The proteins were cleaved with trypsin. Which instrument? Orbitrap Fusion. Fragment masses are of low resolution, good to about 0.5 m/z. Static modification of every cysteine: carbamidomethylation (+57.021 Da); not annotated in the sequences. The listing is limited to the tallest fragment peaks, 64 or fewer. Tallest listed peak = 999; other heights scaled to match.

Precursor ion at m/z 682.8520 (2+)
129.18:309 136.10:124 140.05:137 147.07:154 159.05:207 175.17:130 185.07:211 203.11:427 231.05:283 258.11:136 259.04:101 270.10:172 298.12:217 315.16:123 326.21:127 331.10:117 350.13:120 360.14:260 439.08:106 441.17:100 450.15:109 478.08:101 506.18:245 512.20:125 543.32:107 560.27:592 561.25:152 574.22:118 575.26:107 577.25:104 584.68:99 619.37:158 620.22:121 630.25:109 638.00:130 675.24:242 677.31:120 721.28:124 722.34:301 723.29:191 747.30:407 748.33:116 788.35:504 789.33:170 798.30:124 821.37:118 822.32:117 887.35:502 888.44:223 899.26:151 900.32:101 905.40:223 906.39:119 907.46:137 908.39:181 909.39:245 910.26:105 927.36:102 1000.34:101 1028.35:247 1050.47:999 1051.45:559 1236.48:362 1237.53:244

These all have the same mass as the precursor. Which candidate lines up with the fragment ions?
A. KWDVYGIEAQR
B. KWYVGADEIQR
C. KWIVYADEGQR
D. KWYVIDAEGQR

Option: D; peptide: KWYVIDAEGQR. Series b and y, matched ions: 4 for A, 9 for B, 7 for C and 12 for D.

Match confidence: very strong, 99%
Explained peaks: 136.10 is imm Y, 159.05 is imm W, 175.17 is y1, 298.12 is b2-17, 315.16 is b2, 360.14 is y3, 450.15 is a3, 478.08 is b3, 560.27 is y5, 561.25 is y5 13C, 577.25 is b4, 675.24 is y6, 788.35 is y7, 789.33 is y7 13C, 887.35 is y8, 888.44 is y8 13C, 1050.47 is y9, 1051.45 is y9 13C, 1236.48 is y10, 1237.53 is y10 13C